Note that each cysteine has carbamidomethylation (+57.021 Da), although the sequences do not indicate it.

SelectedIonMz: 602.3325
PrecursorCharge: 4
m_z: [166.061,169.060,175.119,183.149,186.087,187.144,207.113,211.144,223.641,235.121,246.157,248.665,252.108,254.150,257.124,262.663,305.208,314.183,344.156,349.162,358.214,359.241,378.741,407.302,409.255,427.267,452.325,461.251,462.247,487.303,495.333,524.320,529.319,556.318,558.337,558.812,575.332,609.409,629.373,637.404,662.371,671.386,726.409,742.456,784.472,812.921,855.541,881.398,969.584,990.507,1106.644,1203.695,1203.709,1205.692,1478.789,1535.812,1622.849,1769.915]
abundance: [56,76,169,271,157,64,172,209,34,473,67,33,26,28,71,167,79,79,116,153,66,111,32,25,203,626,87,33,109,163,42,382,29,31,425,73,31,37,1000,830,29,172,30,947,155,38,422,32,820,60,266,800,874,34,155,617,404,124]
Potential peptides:
  GQKLPIFSGSGMPHNILAAQIAR | secure, 99%
Calculated monoisotopic mass: 2405.3002 Da
Precursor mass error: +0.3 ppm
Explained intensity: 83%
Bonds covered: 19 of 22
Protein match: A-type ATP synthase subunit B (atpB, A0A060HSU8)
Location: 149-171
Interpreted peaks:
* 169.060 = b2-NH3
* 175.119 = y1
* 183.149 = int. LP-CO
* 186.087 = b2
* 211.144 = int. LP
* 235.121 = int. PH
* 246.157 = y2
* 252.108 = int. HN
* 254.150 = b5-NH3 2+
* 262.663 = b5 2+
* 314.183 = b3
* 349.162 = int. PHN
* 358.214 = int. PIF
* 359.241 = y3
* 409.255 = b4-H2O
* 427.267 = b4
* 452.325 = int. KLPI
* 462.247 = int. PHNI
* 487.303 = y4
* 524.320 = b5
* 558.337 = y5
* 575.332 = int. PHNIL
* 609.409 = a6
* 629.373 = y6
* 637.404 = b6
* 742.456 = y7
* 784.472 = b7
* 855.541 = y8
* 969.584 = y9
* 1106.644 = y10
* 1203.695 = y11
* 1478.789 = y14
* 1535.812 = y15
* 1622.849 = y16
* 1769.915 = y17

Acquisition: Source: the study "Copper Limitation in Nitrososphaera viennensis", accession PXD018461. Biological source: Nitrososphaera viennensis EN76. Sample details: strain: EN76; material: cells; treatment: copper limitation (TETA chelator); time: 13 days; extract: TRIzol protein extract. Digest: trypsin. These spectra were measured on Q Exactive Plus. Peaks come from MaxQuant's processed lists, in which most multiply charged fragments are given as 1+.